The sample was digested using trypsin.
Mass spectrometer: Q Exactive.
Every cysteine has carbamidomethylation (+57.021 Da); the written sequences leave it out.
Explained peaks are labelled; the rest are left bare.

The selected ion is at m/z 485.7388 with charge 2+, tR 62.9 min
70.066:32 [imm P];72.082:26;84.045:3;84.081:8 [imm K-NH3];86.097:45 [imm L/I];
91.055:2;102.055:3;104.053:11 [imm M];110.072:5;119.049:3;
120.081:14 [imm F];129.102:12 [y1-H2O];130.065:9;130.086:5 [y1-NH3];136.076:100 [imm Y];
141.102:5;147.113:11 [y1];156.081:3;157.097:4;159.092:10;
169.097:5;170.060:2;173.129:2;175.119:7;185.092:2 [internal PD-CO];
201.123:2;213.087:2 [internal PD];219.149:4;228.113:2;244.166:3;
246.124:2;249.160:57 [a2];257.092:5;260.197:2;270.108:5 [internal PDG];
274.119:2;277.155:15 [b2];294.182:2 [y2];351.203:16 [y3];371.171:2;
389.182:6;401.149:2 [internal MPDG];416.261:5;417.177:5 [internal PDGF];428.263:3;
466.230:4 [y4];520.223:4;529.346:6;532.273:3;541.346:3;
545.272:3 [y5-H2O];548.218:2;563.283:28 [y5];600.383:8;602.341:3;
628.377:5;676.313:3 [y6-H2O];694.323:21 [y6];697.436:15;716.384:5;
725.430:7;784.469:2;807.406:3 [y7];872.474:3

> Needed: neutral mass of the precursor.
969.463 Da, which is the difference m/z − 1.00728 multiplied by 2.

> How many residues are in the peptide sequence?
Peptide length = 8 residues.

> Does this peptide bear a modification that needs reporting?
No, none.

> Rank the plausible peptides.
YLMPDGFK
How sure: 99%
Also possible: none in contention

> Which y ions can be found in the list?
y1, y2, y3, y4, y5, y6 and y7.

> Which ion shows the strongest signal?
m/z: 136.076 | Ion: imm Y | Description: the immonium ion of tyrosine

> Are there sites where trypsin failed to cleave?
It has none.

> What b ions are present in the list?
b2.